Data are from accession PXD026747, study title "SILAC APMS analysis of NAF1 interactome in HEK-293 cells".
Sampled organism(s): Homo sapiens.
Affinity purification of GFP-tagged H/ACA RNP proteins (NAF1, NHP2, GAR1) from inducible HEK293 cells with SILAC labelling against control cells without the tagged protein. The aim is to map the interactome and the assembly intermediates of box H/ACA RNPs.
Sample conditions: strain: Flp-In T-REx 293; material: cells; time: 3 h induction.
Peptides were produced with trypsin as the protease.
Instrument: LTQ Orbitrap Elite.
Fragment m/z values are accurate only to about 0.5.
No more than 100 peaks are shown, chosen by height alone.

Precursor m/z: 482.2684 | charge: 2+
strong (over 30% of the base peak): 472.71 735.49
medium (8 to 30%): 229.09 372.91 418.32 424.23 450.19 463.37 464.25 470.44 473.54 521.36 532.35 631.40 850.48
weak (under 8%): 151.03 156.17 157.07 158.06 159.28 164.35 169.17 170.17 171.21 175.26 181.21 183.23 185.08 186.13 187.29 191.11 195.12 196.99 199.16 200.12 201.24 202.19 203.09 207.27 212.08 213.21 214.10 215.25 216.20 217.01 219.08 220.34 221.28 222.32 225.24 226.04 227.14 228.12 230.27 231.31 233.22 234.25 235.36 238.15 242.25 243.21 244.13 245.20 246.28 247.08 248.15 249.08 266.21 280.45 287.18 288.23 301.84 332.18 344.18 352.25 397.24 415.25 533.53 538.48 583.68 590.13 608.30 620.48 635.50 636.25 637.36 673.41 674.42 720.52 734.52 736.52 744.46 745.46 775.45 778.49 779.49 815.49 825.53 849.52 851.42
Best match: IDDVAALDK(+4.03)
Confidence in the match: near certain, 99%
Modifications: a SILAC label on K9
Monoisotopic mass: 962.5222 Da
Precursor mass error: +0.0 ppm
Matched intensity: 27%
Backbone bonds with an ion: 6 of 8
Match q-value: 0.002
Source protein: Glycogen phosphorylase, liver form (PYGL, P06737)
Organism: Homo sapiens
Stretches of unproven order: A6-L7, D8-K9
Labelled peaks:
266.21: y2
450.19: y4
521.36: y5
620.48: y6
735.49: y7
850.48: y8
229.09: b2
344.18: b3
249.08: y2-NH3
201.24: a2
415.25: a4
736.52: y7 M+1
851.42: y8 M+1